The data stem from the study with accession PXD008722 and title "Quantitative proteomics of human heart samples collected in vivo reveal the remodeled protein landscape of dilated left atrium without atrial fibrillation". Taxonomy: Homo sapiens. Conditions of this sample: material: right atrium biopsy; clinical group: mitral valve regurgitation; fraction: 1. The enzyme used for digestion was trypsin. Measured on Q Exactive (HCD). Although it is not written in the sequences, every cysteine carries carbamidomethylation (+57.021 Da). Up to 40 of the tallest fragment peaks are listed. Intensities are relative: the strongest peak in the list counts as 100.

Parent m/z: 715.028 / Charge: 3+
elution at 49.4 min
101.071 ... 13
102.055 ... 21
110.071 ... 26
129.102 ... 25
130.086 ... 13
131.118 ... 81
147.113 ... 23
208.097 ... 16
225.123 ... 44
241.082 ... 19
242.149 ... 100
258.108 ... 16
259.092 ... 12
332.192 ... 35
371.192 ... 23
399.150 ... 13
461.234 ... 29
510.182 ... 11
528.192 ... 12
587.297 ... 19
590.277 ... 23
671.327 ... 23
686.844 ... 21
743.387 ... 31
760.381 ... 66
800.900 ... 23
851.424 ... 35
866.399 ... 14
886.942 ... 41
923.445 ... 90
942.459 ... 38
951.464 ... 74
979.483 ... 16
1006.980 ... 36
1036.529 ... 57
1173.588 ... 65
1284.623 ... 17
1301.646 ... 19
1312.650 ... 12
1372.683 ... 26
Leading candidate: IQEATDLAQHLYGLEEGQK (99%)
Modified residues: none
Chemical formula: C93H147N25O33
Theoretical neutral mass: 2142.0593 Da
Explained intensity: 85%
From protein: Coiled-coil domain-containing protein 141 (CCDC141, Q6ZP82)
Peak labels:
242.15	b2
923.45	y8
951.46	y17 2+
760.38	y7
1173.59	y10
1036.53	y9
225.12	b2-NH3
886.94	y16 2+
942.46	y17-H2O 2+
1006.98	y18-NH3 2+
851.42	y15 2+
332.19	y3
743.39	y13 2+
461.23	y4
1372.68	y12
110.07	H immonium
129.10	y1-H2O
147.11	y1
590.28	y5
800.90	y14 2+
371.19	b3
102.06	E immonium
686.84	y12 2+
241.08	internal EE-H2O
1301.65	y11
587.30	y10 2+
1284.62	y11-NH3
258.11	internal QE
101.07	Q immonium
130.09	y1-NH3
259.09	internal EE